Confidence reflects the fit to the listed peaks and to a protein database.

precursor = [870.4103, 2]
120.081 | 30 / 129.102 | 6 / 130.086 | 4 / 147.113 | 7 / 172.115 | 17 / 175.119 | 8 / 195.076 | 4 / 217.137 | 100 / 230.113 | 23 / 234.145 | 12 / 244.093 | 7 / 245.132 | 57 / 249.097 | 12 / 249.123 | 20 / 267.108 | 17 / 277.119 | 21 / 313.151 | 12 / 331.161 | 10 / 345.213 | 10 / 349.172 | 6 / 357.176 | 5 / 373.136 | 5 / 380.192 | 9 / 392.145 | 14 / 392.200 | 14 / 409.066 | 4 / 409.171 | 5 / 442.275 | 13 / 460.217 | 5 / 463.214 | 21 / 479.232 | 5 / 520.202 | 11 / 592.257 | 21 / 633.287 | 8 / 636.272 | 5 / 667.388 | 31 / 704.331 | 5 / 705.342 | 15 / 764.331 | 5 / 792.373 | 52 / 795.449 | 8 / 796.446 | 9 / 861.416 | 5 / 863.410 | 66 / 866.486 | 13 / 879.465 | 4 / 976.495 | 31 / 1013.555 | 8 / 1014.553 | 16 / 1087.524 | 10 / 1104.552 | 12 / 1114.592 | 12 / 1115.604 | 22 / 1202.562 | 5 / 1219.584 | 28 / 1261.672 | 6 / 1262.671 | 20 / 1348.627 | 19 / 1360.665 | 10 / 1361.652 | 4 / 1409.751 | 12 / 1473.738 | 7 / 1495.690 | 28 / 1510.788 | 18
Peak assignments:
y1 +K	147.113
y2 +S	234.145
y3 +D	349.172
y4 +N	463.214
y5 +E	592.257
y6 +L	705.342
y7 +S	792.373
y8 +A	863.410
y9 +L	976.495
y10 +Q	1104.552
y11 +D	1219.584
y12 +E	1348.627
y13 +F	1495.690
b2 +MI	245.132
b3 +F	392.200
b5 +ED	636.272
b6 +Q	764.331
y1-18	129.102
y1-17	130.086
y3-18	331.161
y10-17	1087.524
y11-17	1202.562
a2	217.137
internal DQ	244.093
internal FE-28	249.123
internal FE	277.119
internal DQL	357.176
internal EDQ	373.136
internal FED	392.145
internal FEDQ	520.202
imm. F	120.081
First choice: MIFEDQLASLENDSK (99%)
Molecular formula: C74H118N18O28S
Intensity explained: 64%
Protein's organism: Paracoccus denitrificans
Another precursor seems to contribute: TQTFFTFAQPQPGLR [z=2] - y1 175.119, b2 230.113, y4 442.275, y6 667.388, y7 795.449, y8 866.486, y9 1013.555, y11 1261.672

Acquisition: The sample under study is from Paracoccus denitrificans SD1. The sample: material: cells. Protease for the digest: trypsin. The instrument in this experiment was Orbitrap Exploris 480; ions were fragmented by HCD.